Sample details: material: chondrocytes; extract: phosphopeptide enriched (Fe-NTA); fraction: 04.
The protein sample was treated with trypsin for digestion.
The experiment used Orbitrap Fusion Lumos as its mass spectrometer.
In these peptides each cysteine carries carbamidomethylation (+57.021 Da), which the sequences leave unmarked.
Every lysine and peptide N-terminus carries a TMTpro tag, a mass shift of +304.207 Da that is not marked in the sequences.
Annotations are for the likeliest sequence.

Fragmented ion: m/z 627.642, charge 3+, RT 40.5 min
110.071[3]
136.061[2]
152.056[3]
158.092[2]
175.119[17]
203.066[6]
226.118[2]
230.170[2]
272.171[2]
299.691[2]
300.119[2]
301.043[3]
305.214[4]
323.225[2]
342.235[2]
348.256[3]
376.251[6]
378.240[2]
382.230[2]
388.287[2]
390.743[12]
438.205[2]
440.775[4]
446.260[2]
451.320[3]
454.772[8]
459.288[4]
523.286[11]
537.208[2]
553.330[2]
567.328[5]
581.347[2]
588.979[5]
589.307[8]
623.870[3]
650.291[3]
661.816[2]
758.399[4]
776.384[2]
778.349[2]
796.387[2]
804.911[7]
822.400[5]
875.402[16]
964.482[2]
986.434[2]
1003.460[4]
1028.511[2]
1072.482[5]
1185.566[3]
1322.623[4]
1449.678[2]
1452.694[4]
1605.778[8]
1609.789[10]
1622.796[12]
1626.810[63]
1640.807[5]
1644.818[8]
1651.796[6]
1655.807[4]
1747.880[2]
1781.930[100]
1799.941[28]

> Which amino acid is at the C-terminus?
Arginine, R.

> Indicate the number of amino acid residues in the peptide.
It contains 12 residues.

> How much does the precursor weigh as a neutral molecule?
1879.904 Da. Working: subtract the proton mass 1.00728 from the m/z, then multiply by 3.

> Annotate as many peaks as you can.
175.119 -> y(1)+, 537.208 -> y(4)+, 650.291 -> y(5)+, 778.349 -> y(6)+, 875.402 -> y(7)+, 438.205 -> y(7)++, 1003.460 -> y(8)+, 299.691 -> b(2)++, 796.387 -> b(10)++, 158.092 -> y(1)-NH3+, 986.434 -> y(8)-NH3+, 1072.482 -> y(9)-H3PO4+, 1185.566 -> y(10)-H3PO4+, 1322.623 -> y(11)-H3PO4+, 661.816 -> y(11)-H3PO4++, 581.347 -> b(2)-NH3+, 390.743 -> b(4)-H3PO4++, 454.772 -> b(5)-H3PO4++, 567.328 -> b(7)-H3PO4++, 623.870 -> b(8)-H3PO4++, 804.911 -> b(11)-H3PO4++, 110.071 -> immonium H, 305.214 -> tag ion

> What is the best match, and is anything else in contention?
  RHLS(+79.97)QPQLCSDR	secure

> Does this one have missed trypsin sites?
1 missed: after R1.

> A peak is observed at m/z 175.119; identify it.
The ion observed at m/z 175.119 is y(1)+. It represents the last residue (R), charge 1+.